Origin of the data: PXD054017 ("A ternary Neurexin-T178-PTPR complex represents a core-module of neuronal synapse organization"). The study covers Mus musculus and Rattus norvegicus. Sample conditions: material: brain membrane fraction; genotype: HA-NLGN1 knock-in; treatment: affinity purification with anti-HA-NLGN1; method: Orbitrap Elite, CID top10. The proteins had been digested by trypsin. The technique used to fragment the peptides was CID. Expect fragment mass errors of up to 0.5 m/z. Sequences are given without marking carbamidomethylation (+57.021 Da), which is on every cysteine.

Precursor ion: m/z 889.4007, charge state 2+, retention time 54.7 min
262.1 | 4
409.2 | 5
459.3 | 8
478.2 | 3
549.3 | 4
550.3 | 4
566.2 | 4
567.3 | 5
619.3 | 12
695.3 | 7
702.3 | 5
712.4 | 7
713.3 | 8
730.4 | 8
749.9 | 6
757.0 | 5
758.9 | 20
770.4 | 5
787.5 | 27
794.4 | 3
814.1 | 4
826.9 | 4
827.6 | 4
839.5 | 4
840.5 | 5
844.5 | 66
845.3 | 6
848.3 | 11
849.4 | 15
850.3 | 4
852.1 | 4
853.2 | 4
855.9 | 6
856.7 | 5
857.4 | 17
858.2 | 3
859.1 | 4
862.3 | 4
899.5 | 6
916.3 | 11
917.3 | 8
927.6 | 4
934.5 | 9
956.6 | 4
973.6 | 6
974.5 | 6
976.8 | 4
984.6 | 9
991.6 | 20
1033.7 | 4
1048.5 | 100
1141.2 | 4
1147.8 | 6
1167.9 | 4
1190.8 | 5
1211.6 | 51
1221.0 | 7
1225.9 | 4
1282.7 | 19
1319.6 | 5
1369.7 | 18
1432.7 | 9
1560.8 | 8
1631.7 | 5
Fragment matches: y4 (459.3), y5 +C (619.3), y8 +GPA (844.5), y9 +M(+15.99) (991.6), y10 +G (1048.5), y11 +Y (1211.6), y12 +A (1282.7), y13 +S (1369.7), y14^2+ +F (758.9), b2 +FN (262.1), b3 +F (409.2), b5 +SA (567.3), b6 +Y (730.4), b8 +GM(+15.99) (934.5), b12 (1319.6), b13 +L (1432.7), b14 +Q (1560.8), b15 +A (1631.7), b5-H2O (549.3), b6-H2O (712.4), b6-NH3 (713.3), b7-NH3 (770.4), b8-H2O (916.3), a6 (702.3), y7 or b7 (787.5), y8 M+1 (845.3), b8-H2O M+1 (917.3)
Peptide call: FNFSAYGM(+15.99)GPACLQAK
Probability: 0.99
Modified residues: oxidation on M8; Precursor error: -5.3 ppm; Backbone bonds with an ion: 12 of 15; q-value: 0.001; Neutral mass: 1776.787 Da; Order not shown by the fragments: F1-N2, G9-A11